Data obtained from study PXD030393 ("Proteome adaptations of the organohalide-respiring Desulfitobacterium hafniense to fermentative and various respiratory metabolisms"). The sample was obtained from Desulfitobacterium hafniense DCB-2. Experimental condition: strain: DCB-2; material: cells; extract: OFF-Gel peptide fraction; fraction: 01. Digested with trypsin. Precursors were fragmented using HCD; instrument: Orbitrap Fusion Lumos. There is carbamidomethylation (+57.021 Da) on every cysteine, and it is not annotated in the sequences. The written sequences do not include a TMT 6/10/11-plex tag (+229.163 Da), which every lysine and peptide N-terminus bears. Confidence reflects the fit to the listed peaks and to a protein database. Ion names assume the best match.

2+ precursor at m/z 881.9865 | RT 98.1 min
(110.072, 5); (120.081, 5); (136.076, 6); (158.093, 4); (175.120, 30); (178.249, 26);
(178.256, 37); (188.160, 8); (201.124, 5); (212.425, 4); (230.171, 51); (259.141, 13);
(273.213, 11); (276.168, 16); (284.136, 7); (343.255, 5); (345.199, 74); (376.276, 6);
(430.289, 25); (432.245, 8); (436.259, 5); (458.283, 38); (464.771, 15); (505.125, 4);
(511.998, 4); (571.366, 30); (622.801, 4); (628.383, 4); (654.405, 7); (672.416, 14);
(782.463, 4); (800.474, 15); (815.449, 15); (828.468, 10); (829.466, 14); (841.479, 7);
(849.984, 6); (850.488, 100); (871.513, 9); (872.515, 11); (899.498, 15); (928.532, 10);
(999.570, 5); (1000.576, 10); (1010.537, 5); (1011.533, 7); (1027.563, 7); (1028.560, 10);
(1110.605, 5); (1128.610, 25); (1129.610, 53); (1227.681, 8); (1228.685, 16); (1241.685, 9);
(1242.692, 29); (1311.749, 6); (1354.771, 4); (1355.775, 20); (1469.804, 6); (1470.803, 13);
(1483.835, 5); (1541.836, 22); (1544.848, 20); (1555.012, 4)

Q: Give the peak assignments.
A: 175.120 -> y1+ | 276.168 -> y2+ | 345.199 -> b1+ | 458.283 -> b2+ | 571.366 -> b3+ | 672.416 -> b4+ | 800.474 -> b5+ | 871.513 -> b6+ | 928.532 -> b7+ | 999.570 -> b8+ | 1128.610 -> b9+ | 1227.681 -> b10+ | 158.093 -> y1-NH3+ | 259.141 -> y2-NH3+ | 899.498 -> y9-CH4SO+ | 1027.563 -> y10-CH4SO+ | 1241.685 -> y12-CH4SO+ | 1354.771 -> y13-CH4SO+ | 654.405 -> b4-H2O+ | 782.463 -> b5-H2O+ | 1110.605 -> b9-H2O+ | 1469.804 -> b12-H2O+ | 430.289 -> a2+ | 849.984 -> precursor-CH4SO++ | 230.171 -> cleaved tag

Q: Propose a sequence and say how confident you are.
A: DILTQAGAEVLM[Oxidation]TR
Assignment confidence: 99%

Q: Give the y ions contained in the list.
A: y1 and y2.

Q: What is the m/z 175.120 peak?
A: m/z: 175.120 | Ion: y1+ | Description: the last residue (R), charge 1+

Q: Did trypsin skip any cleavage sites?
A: None were missed.

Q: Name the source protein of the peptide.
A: N-acetylmuramoyl-L-alanine amidase (Dhaf_2674, B8FW88), residues 702 to 715.